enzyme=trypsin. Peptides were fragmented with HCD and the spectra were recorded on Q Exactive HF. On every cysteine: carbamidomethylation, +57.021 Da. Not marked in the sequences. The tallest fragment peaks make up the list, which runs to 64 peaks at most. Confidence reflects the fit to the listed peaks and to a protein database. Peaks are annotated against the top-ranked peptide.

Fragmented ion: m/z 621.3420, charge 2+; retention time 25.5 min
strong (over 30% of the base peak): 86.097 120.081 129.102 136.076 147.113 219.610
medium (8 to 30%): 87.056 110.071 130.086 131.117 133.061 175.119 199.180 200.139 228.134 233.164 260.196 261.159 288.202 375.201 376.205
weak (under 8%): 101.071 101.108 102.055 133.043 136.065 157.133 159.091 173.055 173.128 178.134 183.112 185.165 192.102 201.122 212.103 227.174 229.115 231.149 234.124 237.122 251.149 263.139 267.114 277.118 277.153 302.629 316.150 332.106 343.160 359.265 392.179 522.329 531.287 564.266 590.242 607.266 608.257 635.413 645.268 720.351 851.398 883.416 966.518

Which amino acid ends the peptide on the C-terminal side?
Lysine [K].

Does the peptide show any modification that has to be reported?
None.

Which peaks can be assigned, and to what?
  86.097 immonium L/I
  101.108 a1
  102.055 immonium E
  120.081 immonium F
  129.102 y1-H2O
  130.086 y1-NH3
  136.076 immonium Y
  147.113 y1
  260.196 y2
  316.150 internal-SDI
  332.106 internal-ESD
  359.265 y3
  392.179 internal-DIY
  522.329 y4
  590.242 b5-NH3
  607.266 b5
  635.413 y5
  720.351 b6
  883.416 b7
  966.518 y8

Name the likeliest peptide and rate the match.
KFESDIYVLK
Conf.: 99%

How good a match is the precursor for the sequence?
Calc. m/z 621.3424, error -0.7 ppm.

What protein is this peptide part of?
Elongation factor Tu (PF3D7_1330600, Q8IE20), residues 416 to 425.

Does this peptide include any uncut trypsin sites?
The sequence shows 1: after K1.